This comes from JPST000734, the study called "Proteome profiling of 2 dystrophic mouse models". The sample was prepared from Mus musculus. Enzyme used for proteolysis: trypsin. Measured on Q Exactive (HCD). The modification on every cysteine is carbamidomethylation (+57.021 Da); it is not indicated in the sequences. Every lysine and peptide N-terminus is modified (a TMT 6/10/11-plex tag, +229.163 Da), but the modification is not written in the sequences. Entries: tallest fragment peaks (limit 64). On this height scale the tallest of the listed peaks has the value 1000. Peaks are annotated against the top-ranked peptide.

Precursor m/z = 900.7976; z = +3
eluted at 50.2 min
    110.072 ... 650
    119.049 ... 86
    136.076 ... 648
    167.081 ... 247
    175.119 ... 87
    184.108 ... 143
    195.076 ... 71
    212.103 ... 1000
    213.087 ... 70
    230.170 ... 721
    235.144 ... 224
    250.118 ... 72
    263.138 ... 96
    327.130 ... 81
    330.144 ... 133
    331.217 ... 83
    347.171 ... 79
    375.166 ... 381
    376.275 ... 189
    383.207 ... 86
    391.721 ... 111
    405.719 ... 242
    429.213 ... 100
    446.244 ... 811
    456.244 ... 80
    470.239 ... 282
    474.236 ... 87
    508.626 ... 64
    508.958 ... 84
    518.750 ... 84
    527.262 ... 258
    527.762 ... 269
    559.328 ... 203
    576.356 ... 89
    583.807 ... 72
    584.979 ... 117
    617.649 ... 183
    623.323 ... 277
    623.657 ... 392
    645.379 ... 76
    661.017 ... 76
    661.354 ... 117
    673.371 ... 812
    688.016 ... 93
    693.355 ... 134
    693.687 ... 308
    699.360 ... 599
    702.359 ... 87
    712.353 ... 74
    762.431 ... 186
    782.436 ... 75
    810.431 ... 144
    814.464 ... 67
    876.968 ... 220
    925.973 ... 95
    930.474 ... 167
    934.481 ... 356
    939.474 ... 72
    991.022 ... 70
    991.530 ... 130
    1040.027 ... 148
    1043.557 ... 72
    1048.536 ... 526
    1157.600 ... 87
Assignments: 110.072 imm(H), 136.076 imm(Y), 184.108 PN-CO internal, 212.103 PN internal, 213.087 DP internal, 230.170 tag ion, 235.144 YV-CO internal, 263.138 YV internal, 327.130 DPN internal, 331.217 b_1, 375.166 PNY internal, 405.719 b_5(2+), 446.244 b_2, 470.239 b_6(2+), 474.236 PNYV internal, 518.750 b_7-NH3(2+), 527.262 b_7(2+), 527.762 b_7(2+) 13C, 559.328 b_3, 583.807 b_8(2+), 645.379 a_4, 673.371 b_4, 762.431 b_9(2+), 782.436 b_10-NH3(2+), 810.431 b_5, 876.968 b_12(2+), 925.973 b_13-NH3(2+), 934.481 b_13(2+), 939.474 b_6, 991.022 b_14(2+), 991.530 b_14(2+) 13C, 1040.027 b_15-NH3(2+), 1048.536 b_15(2+)
Rank 1: TDLNHENLKGGDDLDPNYVL, secure, 99%
Mods: only the fixed ones
Theoretical neutral mass: 2699.3808 Da
Error: -3.6 ppm
Share of listed intensity explained: 68%
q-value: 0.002
Protein match: Creatine kinase M-type (Ckm, P07310)
Location: 108-127
Protein's organism: Mus musculus
Stretches of unproven order: G10-D12, P16-L20